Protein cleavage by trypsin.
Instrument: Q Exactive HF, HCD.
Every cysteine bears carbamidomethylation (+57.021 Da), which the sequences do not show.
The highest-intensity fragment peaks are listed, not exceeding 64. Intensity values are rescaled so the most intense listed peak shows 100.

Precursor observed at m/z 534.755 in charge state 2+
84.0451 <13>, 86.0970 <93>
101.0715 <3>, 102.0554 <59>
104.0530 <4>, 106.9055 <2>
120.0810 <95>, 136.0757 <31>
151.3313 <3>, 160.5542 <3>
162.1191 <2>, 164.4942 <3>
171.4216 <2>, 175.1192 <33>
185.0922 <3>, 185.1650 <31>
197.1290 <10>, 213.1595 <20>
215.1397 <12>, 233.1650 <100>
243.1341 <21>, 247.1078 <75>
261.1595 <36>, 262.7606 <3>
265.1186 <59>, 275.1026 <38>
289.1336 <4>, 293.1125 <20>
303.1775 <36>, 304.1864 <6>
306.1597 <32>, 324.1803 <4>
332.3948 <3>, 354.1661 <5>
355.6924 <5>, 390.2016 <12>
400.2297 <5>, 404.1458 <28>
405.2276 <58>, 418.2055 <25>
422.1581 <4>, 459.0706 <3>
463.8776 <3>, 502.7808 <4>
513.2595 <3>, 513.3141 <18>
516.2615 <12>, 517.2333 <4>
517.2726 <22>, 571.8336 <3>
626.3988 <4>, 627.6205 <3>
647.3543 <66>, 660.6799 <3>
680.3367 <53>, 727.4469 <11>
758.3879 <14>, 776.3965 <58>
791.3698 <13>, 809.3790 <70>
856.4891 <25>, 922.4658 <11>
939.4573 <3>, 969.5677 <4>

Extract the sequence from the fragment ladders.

Precursor neutral mass is 1067.495 Da (m/z 534.755, charge state 2+).

With water plus a proton (19.018) as the starting point, the y ladder from the C-terminus reads:
y1 175.1192: +156.1014 = R
y2 306.1597: +131.0405 = M
y3 405.2276: +99.0679 = V
y5 647.3543: +242.1267 = possibly E + L/I, or K + N (order not shown)
y6 776.3965: +129.0422 = E
y7 939.4573: +163.0608 = Y
From the final y ion to the full peptide (MH+): 129.05 = E

The b-ion series, read from the N-terminus, with a start of 1.007 (one proton):
b2 293.1125: +292.1052 = possibly E + Y (order not shown)
b3 422.1581: +129.0456 = E

So far the sequence reads EYE{242.1267}VMR, with masses in place of the unread parts.

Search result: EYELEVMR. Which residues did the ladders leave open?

Gap 242.1267 -> LE (242.127)
Calculated mass 1067.496 Da; observed 1067.495 Da.

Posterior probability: 99%
Annotated peaks: 86.0970 -> L/I immonium, 647.3543 -> y5, 102.0554 -> a1, 265.1186 -> a2, 776.3965 -> y6, 405.2276 -> y3, 275.1026 -> b2-H2O, 175.1192 -> y1, 306.1597 -> y2, 136.0757 -> Y immonium, 404.1458 -> b3-H2O, 243.1341 -> int EL, 293.1125 -> b2, 758.3879 -> y6-H2O, 84.0451 -> E-H2O immonium, 215.1397 -> int EL-CO, 516.2615 -> y4-H2O, 104.0530 -> M immonium, 422.1581 -> b3, 517.2333 -> b4-H2O, 289.1336 -> y2-NH3, 324.1803 -> y5++, 939.4573 -> y7
Probably mixed in: FLEYVDAGR [z=2] - 261.1595 -> b2, 303.1775 -> y3, 390.2016 -> b3, 418.2055 -> y4, 517.2726 -> y5, 680.3367 -> y6, 809.3790 -> y7, 922.4658 -> y8